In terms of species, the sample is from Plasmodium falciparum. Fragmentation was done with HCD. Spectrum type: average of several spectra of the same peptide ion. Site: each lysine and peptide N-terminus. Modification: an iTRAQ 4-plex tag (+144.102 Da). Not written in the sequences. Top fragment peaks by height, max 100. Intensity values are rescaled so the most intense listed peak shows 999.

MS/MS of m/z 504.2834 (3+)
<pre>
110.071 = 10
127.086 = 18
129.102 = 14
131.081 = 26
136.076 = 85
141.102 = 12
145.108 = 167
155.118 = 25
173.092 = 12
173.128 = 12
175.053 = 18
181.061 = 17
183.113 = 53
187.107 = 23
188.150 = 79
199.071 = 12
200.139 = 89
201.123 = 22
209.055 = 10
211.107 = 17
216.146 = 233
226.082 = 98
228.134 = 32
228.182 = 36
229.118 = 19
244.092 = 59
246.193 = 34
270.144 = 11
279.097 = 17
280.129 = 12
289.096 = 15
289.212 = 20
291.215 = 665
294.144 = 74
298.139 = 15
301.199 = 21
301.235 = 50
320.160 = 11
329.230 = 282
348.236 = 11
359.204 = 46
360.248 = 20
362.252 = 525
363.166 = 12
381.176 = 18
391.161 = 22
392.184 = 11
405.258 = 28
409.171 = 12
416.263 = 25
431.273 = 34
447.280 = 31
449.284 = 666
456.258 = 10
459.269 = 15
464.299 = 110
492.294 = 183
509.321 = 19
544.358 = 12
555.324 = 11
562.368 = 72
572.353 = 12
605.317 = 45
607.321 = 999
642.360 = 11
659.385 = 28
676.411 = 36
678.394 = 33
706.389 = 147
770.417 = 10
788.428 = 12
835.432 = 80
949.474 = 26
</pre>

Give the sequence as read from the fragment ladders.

The 3+ precursor at m/z 504.2834 corresponds to a neutral mass of 1509.828 Da.

Beginning at water plus a proton (19.018), read the y ions from the C-terminus:
y1 291.215: +272.197 = K(+144.10)
y2 362.252: +71.037 = A
y3 449.284: +87.032 = S
y4 562.368: +113.084 = L/I
y5 676.411: +114.043 = N
Delta (MH+ - last y): 834.42 = a stretch that the mass alone does not identify

Reading the b ions from the N-terminus, with a proton (1.007) as the start:
b1 216.146: +215.139 = A with the terminal +144.10
b2 329.230: +113.084 = L/I
b3 492.294: +163.064 = Y
b4 607.321: +115.027 = D
b5 706.389: +99.068 = V
b6 835.432: +129.043 = E
b7 949.474: +114.042 = N

Matched peptide: ALYDVENLSAK. Calculated mass: 1509.828 Da. The steps do not tell L from I, so the letters chosen there are not shown by the ladders.

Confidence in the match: firm
Annotated peaks:
136.076: imm(Y)
145.108: tag ion
173.128: LS-CO internal
183.113: LS-H2O internal
188.150: a1
200.139: NL-CO internal
201.123: LS internal
211.107: VE-H2O internal
216.146: b1
226.082: EN-H2O internal
228.134: NL internal
229.118: VE internal
244.092: EN internal
279.097: YD internal
291.215: y1
301.235: a2
329.230: b2
362.252: y2
392.184: LYD internal
431.273: y3-H2O
449.284: y3
464.299: a3
492.294: b3
544.358: y4-H2O
562.368: y4
607.321: b4
659.385: y5-NH3
676.411: y5
678.394: a5
706.389: b5
788.428: y6-NH3
835.432: b6
949.474: b7